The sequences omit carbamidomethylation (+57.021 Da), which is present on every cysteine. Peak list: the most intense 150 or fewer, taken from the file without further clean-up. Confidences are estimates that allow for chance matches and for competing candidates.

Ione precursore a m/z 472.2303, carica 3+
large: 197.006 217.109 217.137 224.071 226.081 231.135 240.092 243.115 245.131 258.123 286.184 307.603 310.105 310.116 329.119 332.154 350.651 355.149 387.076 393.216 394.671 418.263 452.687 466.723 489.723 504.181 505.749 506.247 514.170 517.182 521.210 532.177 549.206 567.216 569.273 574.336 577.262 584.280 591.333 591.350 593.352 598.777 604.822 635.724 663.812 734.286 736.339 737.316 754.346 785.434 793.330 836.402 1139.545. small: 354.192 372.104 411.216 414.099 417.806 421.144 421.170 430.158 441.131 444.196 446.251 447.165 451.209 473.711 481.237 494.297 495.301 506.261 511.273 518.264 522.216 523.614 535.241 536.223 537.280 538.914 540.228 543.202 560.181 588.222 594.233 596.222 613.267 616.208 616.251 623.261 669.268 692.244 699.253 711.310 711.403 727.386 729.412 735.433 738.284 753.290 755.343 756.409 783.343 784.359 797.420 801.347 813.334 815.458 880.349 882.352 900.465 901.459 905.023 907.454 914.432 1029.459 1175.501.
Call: AWEQDGHPFSIK
ID confidence: high, 90%
Modifications: none; Monoisotopic mass: 1413.6677 Da; Precursor mass error: +1.0 ppm; Share of listed intensity explained: 18%; Bonds covered: 5 of 11; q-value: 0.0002; Order taken from the database: A1-W2, E3-Q4, G6-H7, F9-K12
Marked peaks:
258.123 b2
393.216 y7²⁺
452.687 b8-NH3²⁺
494.297 y4
505.749 y9-H2O²⁺
506.247 y9-H2O²⁺ iso1
591.350 y5
663.812 y11-NH3²⁺
669.268 b6-H2O
785.434 y7
900.465 y8
1139.545 y10-H2O

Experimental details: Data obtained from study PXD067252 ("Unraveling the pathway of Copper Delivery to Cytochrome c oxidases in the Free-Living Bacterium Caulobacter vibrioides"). Species of origin: Caulobacter vibrioides NA1000. The protease here was trypsin. The instrument was timsTOF Pro.